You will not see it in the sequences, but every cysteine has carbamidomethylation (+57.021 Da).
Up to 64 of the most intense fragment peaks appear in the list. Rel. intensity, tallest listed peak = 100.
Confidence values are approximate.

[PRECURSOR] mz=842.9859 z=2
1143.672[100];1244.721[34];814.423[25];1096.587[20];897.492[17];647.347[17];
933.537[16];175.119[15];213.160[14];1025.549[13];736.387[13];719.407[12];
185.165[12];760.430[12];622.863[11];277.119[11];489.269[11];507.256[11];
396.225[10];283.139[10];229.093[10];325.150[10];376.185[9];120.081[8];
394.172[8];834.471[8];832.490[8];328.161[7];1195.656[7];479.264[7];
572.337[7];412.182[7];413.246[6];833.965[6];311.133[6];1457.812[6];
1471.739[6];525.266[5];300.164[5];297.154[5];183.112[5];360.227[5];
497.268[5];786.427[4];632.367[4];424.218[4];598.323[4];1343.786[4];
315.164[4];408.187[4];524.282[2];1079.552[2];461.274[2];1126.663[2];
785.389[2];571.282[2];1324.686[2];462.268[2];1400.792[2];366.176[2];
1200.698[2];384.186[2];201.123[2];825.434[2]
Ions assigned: 175.12 [y1], 183.11 [internal VT-H2O], 201.12 [internal VT], 229.09 [internal NGG], 315.16 [internal GGVT], 325.15 [b4-NH3], 328.16 [internal NGGV], 424.22 [b5-NH3], 524.28 [b6-H2O], 525.27 [b6-NH3], 572.34 [y10²⁺], 622.86 [y11²⁺], 632.37 [y5], 719.41 [y6], 786.43 [y15²⁺], 832.49 [y7], 833.97 [precursor-H2O²⁺], 834.47 [precursor-NH3²⁺], 933.54 [y8], 1126.66 [y10-NH3], 1143.67 [y10], 1244.72 [y11], 1343.79 [y12], 1400.79 [y13], 1457.81 [y14]
Putative peptide: LNGGVTPLTLSSELKR, probability 0.99
PTMs: none | Calculated mass: 1683.9519 Da | Backbone bonds with an ion: 11 of 15 | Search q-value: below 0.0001 | Source protein: Soluble lytic murein transglycosylase SdpA (sdpA, A0A0H3C7P1) | Location: 665-680 | Taxon: Caulobacter vibrioides | Precursor neutral mass: 1683.957 Da | Residues whose order the peaks leave open: P7-L8, S12-K15
Likely co-fragmented peptide: LVFEVAQHLGQSTVR/2 at m/z 842.46, with 213.16 [b2], 360.23 [b3], 462.27 [y4], 489.27 [b4], 647.35 [y6], 760.43 [y7], 897.49 [y8], 1025.55 [y9], 1096.59 [y10], 1195.66 [y11]

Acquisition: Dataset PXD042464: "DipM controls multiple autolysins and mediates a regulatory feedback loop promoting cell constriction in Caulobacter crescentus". Sample origin: Caulobacter vibrioides. Formaldehyde-crosslinked cells grown in M2G with xylose were lysed (French press, Triton X-100), anti-FLAG magnetic bead pull-down, on-bead trypsin digestion, C18 cleanup, LC-MS/MS on Q Exactive Plus. Conditions of this sample: strain: NA1000 derivative; material: cells; extract: anti-FLAG co-immunoprecipitation after formaldehyde crosslinking. The digesting enzyme was trypsin. Instrument and fragmentation method: Q Exactive Plus, HCD.